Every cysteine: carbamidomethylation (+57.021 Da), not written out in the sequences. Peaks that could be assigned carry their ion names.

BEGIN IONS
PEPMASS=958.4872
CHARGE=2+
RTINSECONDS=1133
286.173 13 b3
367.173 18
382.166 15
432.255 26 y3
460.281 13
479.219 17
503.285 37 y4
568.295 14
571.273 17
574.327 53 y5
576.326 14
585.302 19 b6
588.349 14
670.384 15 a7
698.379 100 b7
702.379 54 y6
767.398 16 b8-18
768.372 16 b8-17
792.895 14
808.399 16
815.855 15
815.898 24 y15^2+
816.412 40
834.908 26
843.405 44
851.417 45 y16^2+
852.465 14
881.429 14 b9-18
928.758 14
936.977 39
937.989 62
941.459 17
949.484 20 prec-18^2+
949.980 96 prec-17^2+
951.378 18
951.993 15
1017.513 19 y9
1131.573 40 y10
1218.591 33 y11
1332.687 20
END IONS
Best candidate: TIAQGNLSNTDVQAAK(+43.01)NK
Confidence: 0.85
Formula: C78H134N26O30
Calculated monoisotopic mass: 1914.9759 Da
Explained intensity: 57%
Bond coverage: 10 of 17
Order not shown by the fragments: T1-I2, Q4-N6, T10-V12, K16-K18

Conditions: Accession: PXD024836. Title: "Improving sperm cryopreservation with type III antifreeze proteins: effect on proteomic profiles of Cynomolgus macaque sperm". Conditions of this sample: organism: Macaca fascicularis; material: sperm. Protease for the digest: trypsin. The mass spectrometer was timsTOF Pro.